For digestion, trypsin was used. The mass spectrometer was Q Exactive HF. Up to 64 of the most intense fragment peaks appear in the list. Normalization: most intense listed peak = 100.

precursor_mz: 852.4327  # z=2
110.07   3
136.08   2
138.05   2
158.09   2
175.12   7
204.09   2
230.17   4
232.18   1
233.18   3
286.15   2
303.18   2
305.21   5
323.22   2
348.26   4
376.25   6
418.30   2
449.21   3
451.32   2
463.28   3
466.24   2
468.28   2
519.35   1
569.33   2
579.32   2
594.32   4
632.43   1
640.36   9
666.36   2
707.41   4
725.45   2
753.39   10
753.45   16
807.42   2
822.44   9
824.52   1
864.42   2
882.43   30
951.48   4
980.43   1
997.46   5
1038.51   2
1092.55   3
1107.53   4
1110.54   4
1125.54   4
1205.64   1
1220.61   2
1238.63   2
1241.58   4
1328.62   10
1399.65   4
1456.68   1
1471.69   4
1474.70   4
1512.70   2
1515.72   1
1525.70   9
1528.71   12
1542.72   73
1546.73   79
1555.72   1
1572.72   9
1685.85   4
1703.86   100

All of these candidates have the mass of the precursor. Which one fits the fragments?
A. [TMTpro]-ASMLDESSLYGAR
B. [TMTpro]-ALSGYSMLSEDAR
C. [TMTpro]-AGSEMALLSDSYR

The answer is A.

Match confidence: 0.99
Fragment matches: 136.08 is immonium Y | 158.09 is y1-NH3 | 175.12 is y1 | 286.15 is y3-NH3 | 303.18 is y3 | 305.21 is whole tag | 348.26 is a1 | 376.25 is b1 | 449.21 is y4-NH3 | 463.28 is b2 | 466.24 is y4 | 579.32 is y5 | 594.32 is b3 | 666.36 is y6 | 707.41 is b4 | 753.39 is y7 | 822.44 is b5 | 864.42 is y8-H2O | 882.43 is y8 | 951.48 is b6 | 980.43 is y9-NH3 | 997.46 is y9 | 1038.51 is b7 | 1107.53 is b8-H2O | 1110.54 is y10 | 1125.54 is b8 | 1220.61 is b9-H2O | 1238.63 is b9 | 1241.58 is y11 | 1328.62 is y12 | 1703.86 is precursor